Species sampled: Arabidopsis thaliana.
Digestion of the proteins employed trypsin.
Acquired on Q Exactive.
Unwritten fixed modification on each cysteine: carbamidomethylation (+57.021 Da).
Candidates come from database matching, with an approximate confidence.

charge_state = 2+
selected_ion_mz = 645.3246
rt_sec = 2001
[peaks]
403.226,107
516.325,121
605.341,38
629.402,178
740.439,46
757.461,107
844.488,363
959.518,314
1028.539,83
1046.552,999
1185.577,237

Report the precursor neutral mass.
Taking the proton mass 1.00728 off the m/z and then multiplying by 2 gives 1288.635 Da.

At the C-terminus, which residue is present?
Arginine (R).

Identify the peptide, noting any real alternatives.
  NESDSQLLDIR (99%)

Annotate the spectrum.
- y9, 1046.552
- y7, 844.488
- y8, 959.518
- y5, 629.402
- y6, 757.461
- y3, 403.226
- y9-H2O, 1028.539
- y6-NH3, 740.439

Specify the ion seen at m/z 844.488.
The ion y7 gives the peak at m/z 844.488; it corresponds to the last 7 residues (SQLLDIR), charge 1+.

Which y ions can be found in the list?
y3, y5, y6, y7, y8 and y9.

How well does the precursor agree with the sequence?
We calculate m/z 645.3202, so the error is +6.8 ppm.